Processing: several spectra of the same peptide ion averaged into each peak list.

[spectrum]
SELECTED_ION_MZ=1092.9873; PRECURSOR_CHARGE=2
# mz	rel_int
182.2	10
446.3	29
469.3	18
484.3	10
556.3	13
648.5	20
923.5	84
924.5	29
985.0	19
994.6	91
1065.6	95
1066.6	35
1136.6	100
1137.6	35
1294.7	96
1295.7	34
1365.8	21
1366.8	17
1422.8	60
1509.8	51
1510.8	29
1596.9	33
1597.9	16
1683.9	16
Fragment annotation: 1136.6 is y12; 1294.7 is y14; 1065.6 is y11; 994.6 is y10; 923.5 is y9; 1422.8 is y16; 1509.8 is y17; 1066.6 is y11 isotope; 1137.6 is y12 isotope; 1295.7 is y14 isotope; 1596.9 is y18; 446.3 is y4; 1510.8 is y17 isotope; 924.5 is y9 isotope; 1365.8 is y15; 648.5 is y6; 985.0 is y22(2+); 1366.8 is y15 isotope; 1597.9 is y18 isotope; 1683.9 is y19; 484.3 is b5-H2O
Potential peptides:
#1 SETPSSSSGASAAAASTSAMAEAR (99%)
Formula: C84H141N27O39S; Monoisotopic mass: 2183.9601 Da; Stretches of unproven order: S1-E2, T3-S5, S11-A12, S16-S18, A19-M20, A21-R24

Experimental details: organism=Zea mays. Fragmentation used: HCD. The fragment scans are low resolution (about ±0.5 m/z).